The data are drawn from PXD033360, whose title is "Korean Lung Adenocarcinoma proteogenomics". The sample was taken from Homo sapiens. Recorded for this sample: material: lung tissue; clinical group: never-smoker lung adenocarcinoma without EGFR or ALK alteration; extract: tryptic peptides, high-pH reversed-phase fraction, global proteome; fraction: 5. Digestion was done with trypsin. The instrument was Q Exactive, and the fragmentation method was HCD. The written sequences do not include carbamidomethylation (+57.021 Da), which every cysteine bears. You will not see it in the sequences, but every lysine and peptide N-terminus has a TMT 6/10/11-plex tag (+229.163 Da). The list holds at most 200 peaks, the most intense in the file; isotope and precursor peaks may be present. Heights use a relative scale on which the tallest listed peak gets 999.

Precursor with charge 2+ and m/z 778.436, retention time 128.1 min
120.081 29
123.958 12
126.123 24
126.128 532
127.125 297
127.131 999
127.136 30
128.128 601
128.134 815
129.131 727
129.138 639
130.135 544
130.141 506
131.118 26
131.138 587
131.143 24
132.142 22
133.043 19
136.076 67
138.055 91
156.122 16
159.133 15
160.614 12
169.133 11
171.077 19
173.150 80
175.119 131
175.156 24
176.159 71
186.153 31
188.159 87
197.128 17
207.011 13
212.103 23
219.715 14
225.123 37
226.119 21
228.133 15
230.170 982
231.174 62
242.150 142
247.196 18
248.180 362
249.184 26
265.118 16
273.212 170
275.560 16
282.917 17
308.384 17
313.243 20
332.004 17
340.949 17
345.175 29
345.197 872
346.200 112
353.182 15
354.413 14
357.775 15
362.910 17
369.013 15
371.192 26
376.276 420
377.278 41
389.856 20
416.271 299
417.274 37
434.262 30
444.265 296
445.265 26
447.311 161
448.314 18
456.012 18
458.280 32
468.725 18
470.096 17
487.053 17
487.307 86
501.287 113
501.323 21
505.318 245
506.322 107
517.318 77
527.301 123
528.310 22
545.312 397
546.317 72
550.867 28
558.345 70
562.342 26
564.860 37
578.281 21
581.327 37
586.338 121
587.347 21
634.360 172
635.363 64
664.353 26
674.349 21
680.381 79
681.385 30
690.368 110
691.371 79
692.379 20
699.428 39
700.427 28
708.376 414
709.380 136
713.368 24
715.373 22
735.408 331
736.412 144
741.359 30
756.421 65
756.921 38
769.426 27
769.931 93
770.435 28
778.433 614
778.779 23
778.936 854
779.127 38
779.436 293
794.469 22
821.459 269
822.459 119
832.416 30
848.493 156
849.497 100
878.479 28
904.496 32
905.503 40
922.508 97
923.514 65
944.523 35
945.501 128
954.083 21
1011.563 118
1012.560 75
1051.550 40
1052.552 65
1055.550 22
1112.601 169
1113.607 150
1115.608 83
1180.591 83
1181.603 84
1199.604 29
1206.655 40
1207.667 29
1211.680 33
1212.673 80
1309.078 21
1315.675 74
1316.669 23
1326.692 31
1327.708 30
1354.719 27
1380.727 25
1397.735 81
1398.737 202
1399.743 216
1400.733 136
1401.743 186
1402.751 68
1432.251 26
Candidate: DVTYLTEEK
P(correct): 99%
Modifications: only the fixed ones; Chemical formula: C64[13C]8H116N12[15N]2O23; Theoretical neutral mass: 1554.8547 Da; Intensity explained: 76%; Bond coverage: 8 of 8; Protein: Ubiquitin-protein ligase E3A (UBE3A, Q05086); Neutral mass: 1554.857 Da; Residues the ladder does not order: none
Fragment assignments: reporter ion 126.123, reporter ion 126.128, reporter ion 127.125, reporter ion 127.131, reporter ion 127.136, reporter ion 128.128, reporter ion 128.134, reporter ion 129.131, reporter ion 129.138, reporter ion 130.135, reporter ion 130.141, reporter ion 131.138, reporter ion 131.143, reporter ion iso1 132.142, Y immonium 136.076, tag ion 230.170, tag ion iso1 231.174, int(TY) 265.118, b1+ 345.197, b1+ iso1 346.200, y1+ 376.276, y1+ iso1 377.278, a2+ 416.271, a2+ iso1 417.274, b2+ 444.265, b2+ iso1 445.265, y2-H2O+ 487.307, y2+ 505.318, y2+ iso1 506.322, a3+ 517.318, b3-H2O+ 527.301, b3+ 545.312, b3+ iso1 546.317, y3+ 634.360, y3+ iso1 635.363, a4+ 680.381, a4+ iso1 681.385, b4-H2O+ 690.368, b4-H2O+ iso1 691.371, b4-H2O+ iso2 692.379, b4+ 708.376, b4+ iso1 709.380, y4+ 735.408, y4+ iso1 736.412, precursor-H2O++ 769.426, precursor++ 778.433, precursor++ iso1 778.936, precursor++ iso2 779.436, b5+ 821.459, b5+ iso1 822.459, y5+ 848.493, y5+ iso1 849.497, b6-H2O+ 904.496, b6+ 922.508, b6+ iso1 923.514, y6+ 1011.563, y6+ iso1 1012.560, b7+ 1051.550, y7+ 1112.601, y7+ iso1 1113.607, b8+ 1180.591, b8+ iso1 1181.603, y8+ 1211.680